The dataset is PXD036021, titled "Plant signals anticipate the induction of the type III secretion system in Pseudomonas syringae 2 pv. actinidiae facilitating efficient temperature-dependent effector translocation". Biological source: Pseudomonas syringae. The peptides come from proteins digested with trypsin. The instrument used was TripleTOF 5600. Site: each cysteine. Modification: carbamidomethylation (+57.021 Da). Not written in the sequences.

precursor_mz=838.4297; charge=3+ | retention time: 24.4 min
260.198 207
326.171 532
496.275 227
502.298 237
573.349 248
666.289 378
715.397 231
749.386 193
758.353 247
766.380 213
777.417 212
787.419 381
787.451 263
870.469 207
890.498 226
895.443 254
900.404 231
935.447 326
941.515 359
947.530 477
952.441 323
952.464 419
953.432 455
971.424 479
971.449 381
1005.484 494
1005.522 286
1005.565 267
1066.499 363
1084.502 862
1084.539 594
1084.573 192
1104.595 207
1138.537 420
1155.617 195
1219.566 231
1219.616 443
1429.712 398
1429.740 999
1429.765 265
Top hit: SGGFM[Oxidation]GLSFAIPIDVAM[Oxidation]DVANQLK (prob. 0.60); or SGGFM[Oxidation]GLSFAIPIDVAM[Oxidation]DVANQIK (prob. 0.25)
Marked peaks (top candidate):
260.198 207 y2
326.171 532 internal-PID
496.275 227 internal-PIDVA
502.298 237 y4
573.349 248 unassigned
666.289 378 b7
715.397 231 unassigned
749.386 193 unassigned
758.353 247 unassigned
766.380 213 unassigned
777.417 212 unassigned
787.419 381 y7
787.451 263 unassigned
870.469 207 y8-CH4SO
890.498 226 unassigned
895.443 254 unassigned
900.404 231 b9
935.447 326 unassigned
941.515 359 unassigned
947.530 477 unassigned
952.441 323 unassigned
952.464 419 unassigned
953.432 455 b10-H2O
971.424 479 b10
971.449 381 unassigned
1005.484 494 unassigned
1005.522 286 y9
1005.565 267 unassigned
1066.499 363 b11-H2O
1084.502 862 b11
1084.539 594 unassigned
1084.573 192 unassigned
1104.595 207 unassigned
1138.537 420 unassigned
1155.617 195 unassigned
1219.566 231 unassigned
1219.616 443 y11
1429.712 398 unassigned
1429.740 999 y13
1429.765 265 unassigned